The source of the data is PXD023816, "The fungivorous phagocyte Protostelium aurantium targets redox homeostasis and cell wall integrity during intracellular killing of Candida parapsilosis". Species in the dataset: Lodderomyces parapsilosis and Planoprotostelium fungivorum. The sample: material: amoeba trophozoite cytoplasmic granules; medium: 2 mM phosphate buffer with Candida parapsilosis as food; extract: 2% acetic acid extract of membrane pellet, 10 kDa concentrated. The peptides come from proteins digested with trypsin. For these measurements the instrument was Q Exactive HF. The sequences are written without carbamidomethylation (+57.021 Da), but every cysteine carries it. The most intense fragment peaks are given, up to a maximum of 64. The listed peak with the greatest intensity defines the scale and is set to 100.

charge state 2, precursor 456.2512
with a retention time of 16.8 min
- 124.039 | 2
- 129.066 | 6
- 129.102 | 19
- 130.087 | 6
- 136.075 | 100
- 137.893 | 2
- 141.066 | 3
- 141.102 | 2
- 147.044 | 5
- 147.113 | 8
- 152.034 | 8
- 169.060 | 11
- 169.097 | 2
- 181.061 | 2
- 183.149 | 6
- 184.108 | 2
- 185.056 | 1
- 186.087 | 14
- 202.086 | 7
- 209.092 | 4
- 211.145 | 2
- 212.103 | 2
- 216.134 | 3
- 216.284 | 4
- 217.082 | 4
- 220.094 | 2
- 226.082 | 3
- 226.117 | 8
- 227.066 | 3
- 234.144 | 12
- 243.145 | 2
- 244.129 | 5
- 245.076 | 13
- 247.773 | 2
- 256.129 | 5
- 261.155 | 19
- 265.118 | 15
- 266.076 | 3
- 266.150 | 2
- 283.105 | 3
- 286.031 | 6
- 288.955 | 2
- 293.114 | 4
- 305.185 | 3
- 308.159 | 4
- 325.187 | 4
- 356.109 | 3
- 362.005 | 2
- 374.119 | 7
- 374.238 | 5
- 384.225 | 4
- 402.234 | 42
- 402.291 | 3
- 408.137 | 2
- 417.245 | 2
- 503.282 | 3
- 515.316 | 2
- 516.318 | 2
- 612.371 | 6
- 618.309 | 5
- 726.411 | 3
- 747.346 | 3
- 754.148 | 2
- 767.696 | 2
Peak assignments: 147.113 [y1] | 234.144 [y2] | 305.185 [y3] | 402.234 [y4] | 515.316 [y5] | 612.371 [y6] | 726.411 [y7] | 186.087 [b2] | 129.102 [y1-18] | 130.087 [y1-17] | 216.134 [y2-18] | 384.225 [y4-18] | 169.060 [b2-17] | 283.105 [b3-17] | 256.129 [int PAS] | 325.187 [int NPI]
First choice: GQNPIPASK (confidence 99%)
Molecular formula: C39H66N12O13
Calculated mass: 910.4872 Da
Precursor mass error: +0.7 ppm
Intensity explained: 33%
Bond coverage: 7 of 8
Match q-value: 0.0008
Protein: Pathogenesis-related protein PRMS-like (PROFUN_05465, A0A2P6NQW2)
Position in protein: 899-907
Precursor neutral mass: 910.488 Da
Residues whose order the peaks leave open: G1-Q2